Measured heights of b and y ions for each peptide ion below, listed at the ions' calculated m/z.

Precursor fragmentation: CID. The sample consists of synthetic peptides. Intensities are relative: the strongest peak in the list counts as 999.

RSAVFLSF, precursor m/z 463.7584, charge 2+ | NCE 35
166.086; 490 <y1> | 253.118; 649 <y2> | 315.178; 10 <b3> | 337.703; 70 <b6(2+)> |
366.202; 140 <y3> | 381.219; 519 <b7(2+)> | 414.246; 200 <b4> | 513.271; 150 <y4> |
561.314; 210 <b5> | 612.339; 30 <y5> | 674.398; 999 <b6> | 683.376; 10 <y6> |
761.430; 899 <b7>

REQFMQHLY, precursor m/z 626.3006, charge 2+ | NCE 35
295.165; 40 <y2> | 414.210; 20 <b3> | 432.224; 60 <y3> | 479.222; 989 <b7(2+)> |
535.764; 999 <b8(2+)> | 560.283; 10 <y4> | 561.278; 40 <b4> | 692.318; 70 <b5> |
820.377; 320 <b6> | 957.436; 180 <b7> | 1095.493; 20 <y8>

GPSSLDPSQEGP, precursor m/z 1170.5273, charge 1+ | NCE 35
430.193; 30 <y4> | 442.230; 120 <b5> | 517.225; 30 <y5> | 557.257; 60 <b6> |
614.278; 999 <y6> | 654.309; 20 <b7> | 729.305; 160 <y7> | 741.341; 70 <b8> |
842.389; 40 <y8> | 869.400; 270 <b9> | 929.421; 50 <y9> | 998.443; 729 <b10> |
1016.453; 20 <y10> | 1055.464; 799 <b11> | 1113.506; 10 <y11>

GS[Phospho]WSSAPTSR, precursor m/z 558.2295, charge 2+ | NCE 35
175.119; 30 <y1> | 225.027; 20 <b2> | 262.151; 30 <y2> | 363.199; 10 <y3> |
411.106; 40 <b3> | 446.220; 90 <y8(2+)> | 460.251; 999 <y4> | 498.138; 100 <b4> |
529.719; 40 <y9(2+)> | 531.289; 360 <y5> | 618.321; 220 <y6> | 656.208; 80 <b6> |
705.353; 180 <y7> | 854.308; 10 <b8> | 891.432; 50 <y8> | 941.340; 30 <b9>

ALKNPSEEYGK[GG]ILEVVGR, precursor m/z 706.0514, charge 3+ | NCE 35
215.642; 10 <y4(2+)> | 232.140; 130 <y2> | 313.223; 50 <b3> | 331.209; 170 <y3> |
370.701; 10 <b7(2+)> | 393.248; 20 <y7(2+)> | 427.266; 270 <b4> | 430.277; 350 <y4> |
514.317; 120 <y8(2+)> | 516.753; 20 <b9(2+)> | 524.319; 30 <b5> | 542.827; 130 <y9(2+)> |
545.264; 20 <b10(2+)> | 559.320; 809 <y5> | 611.351; 70 <b6> | 624.359; 210 <y10(2+)> |
666.333; 280 <b11(2+)> | 672.404; 999 <y6> | 688.880; 170 <y11(2+)> | 722.875; 250 <b12(2+)> |
740.394; 110 <b7> | 753.402; 50 <y12(2+)> | 779.417; 290 <b13(2+)> | 785.488; 549 <y7> |
796.918; 60 <y13(2+)> | 843.938; 160 <b14(2+)> | 845.444; 500 <y14(2+)> | 869.436; 200 <b8> |
893.473; 170 <b15(2+)> | 902.465; 639 <y15(2+)> | 943.007; 330 <b16(2+)> | 966.513; 140 <y16(2+)> |
971.518; 100 <b17(2+)> | 1027.626; 40 <y8> | 1032.500; 180 <b9> | 1084.647; 80 <y9> |
1089.521; 80 <b10> | 1247.711; 30 <y10> | 1331.659; 10 <b11> | 1376.753; 10 <y11>

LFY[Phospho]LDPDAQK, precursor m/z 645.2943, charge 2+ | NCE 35
261.160; 90 <b2> | 275.171; 20 <y2> | 346.208; 90 <y3> | 461.235; 20 <y4> |
504.189; 500 <b3> | 515.218; 20 <y8(2+)> | 558.288; 999 <y5> | 588.752; 539 <y9(2+)> |
617.273; 460 <b4> | 673.315; 310 <y6> | 732.300; 629 <b5> | 786.399; 420 <y7> |
944.380; 60 <b7> | 1015.417; 100 <b8> | 1029.429; 569 <y8> | 1143.476; 160 <b9> |
1176.497; 30 <y9>

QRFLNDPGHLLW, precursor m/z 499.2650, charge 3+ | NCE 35
205.097; 140 <y1> | 318.181; 20 <y2> | 330.185; 30 <b5(2+)> | 361.703; 120 <y6(2+)> |
387.698; 140 <b6(2+)> | 419.216; 30 <y7(2+)> | 431.265; 20 <y3> | 476.238; 20 <y8(2+)> |
533.265; 20 <b9(2+)> | 545.319; 20 <b4> | 589.807; 60 <b10(2+)> | 625.346; 10 <y5> |
646.349; 999 <b11(2+)> | 659.362; 20 <b5> | 722.398; 150 <y6> | 774.389; 70 <b6> |
837.425; 20 <y7>

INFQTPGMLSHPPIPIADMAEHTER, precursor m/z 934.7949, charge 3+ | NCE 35
375.203; 20 <b3> | 503.261; 20 <b4> | 542.268; 20 <y4> | 586.772; 30 <y10(2+)> |
604.309; 50 <b5> | 635.298; 50 <y11(2+)> | 671.311; 10 <y5> | 742.348; 10 <y6> |
758.383; 30 <b7> | 767.398; 20 <b14(2+)> | 788.893; 150 <y14(2+)> | 857.422; 40 <y15(2+)> |
872.466; 30 <b16(2+)> | 873.388; 50 <y7> | 889.424; 30 <b8> | 900.939; 70 <y16(2+)> |
907.985; 60 <b17(2+)> | 957.481; 70 <y17(2+)> | 965.498; 10 <b18(2+)> | 988.415; 20 <y8> |
1002.508; 20 <b9> | 1023.001; 20 <y18(2+)> | 1051.511; 70 <y19(2+)> | 1059.452; 20 <y9> |
1089.540; 10 <b10> | 1100.038; 999 <y20(2+)> | 1150.562; 350 <y21(2+)> | 1199.588; 20 <b22(2+)> |
1214.591; 100 <y22(2+)> | 1226.599; 20 <b11> | 1269.589; 60 <y11> | 1288.125; 160 <y23(2+)> |
1314.633; 20 <b24(2+)> | 1533.788; 10 <b14> | 1576.779; 20 <y14>

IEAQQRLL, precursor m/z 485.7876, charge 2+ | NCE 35
243.134; 490 <b2> | 245.186; 60 <y2> | 314.171; 100 <b3> | 329.206; 20 <y5(2+)> |
363.698; 210 <b6(2+)> | 364.724; 120 <y6(2+)> | 401.287; 140 <y3> | 420.240; 440 <b7(2+)> |
429.246; 90 <y7(2+)> | 442.230; 90 <b4> | 529.346; 240 <y4> | 570.288; 40 <b5> |
657.404; 190 <y5> | 726.389; 140 <b6> | 728.441; 999 <y6> | 839.473; 60 <b7> |
857.484; 90 <y7>

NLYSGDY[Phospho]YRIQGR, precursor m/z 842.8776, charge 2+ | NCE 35
360.199; 100 <y3> | 391.198; 240 <b3> | 396.727; 70 <y6(2+)> | 473.283; 140 <y4> |
478.230; 130 <b4> | 518.242; 629 <y7(2+)> | 535.251; 30 <b5> | 575.756; 70 <y8(2+)> |
604.266; 240 <y9(2+)> | 606.740; 10 <b9(2+)> | 629.384; 90 <y5> | 647.782; 589 <y10(2+)> |
650.278; 160 <b6> | 663.282; 370 <b10(2+)> | 727.311; 150 <b11(2+)> | 729.314; 999 <y11(2+)> |
755.822; 90 <b12(2+)> | 785.856; 909 <y12(2+)> | 792.448; 70 <y6> | 893.308; 20 <b7> |
1035.477; 719 <y7> | 1056.371; 40 <b8> | 1150.504; 80 <y8> | 1207.526; 140 <y9> |
1212.472; 60 <b9> | 1294.558; 220 <y10> | 1325.556; 120 <b10> | 1453.615; 150 <b11> |
1457.621; 120 <y11> | 1510.636; 70 <b12>

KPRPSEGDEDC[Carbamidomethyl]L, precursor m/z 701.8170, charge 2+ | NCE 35
226.155; 60 <b2> | 292.133; 200 <y2> | 382.256; 70 <b3> | 407.159; 40 <y3> |
434.220; 60 <b8(2+)> | 498.741; 60 <b9(2+)> | 536.202; 50 <y4> | 556.254; 579 <b10(2+)> |
566.341; 20 <b5> | 636.270; 999 <b11(2+)> | 637.770; 240 <y11(2+)> | 651.229; 10 <y5> |
695.383; 90 <b6> | 752.405; 30 <b7> | 837.293; 20 <y7> | 867.432; 360 <b8> |
996.474; 190 <b9> | 1021.378; 190 <y9> | 1111.501; 480 <b10> | 1177.479; 100 <y10> |
1274.532; 110 <y11>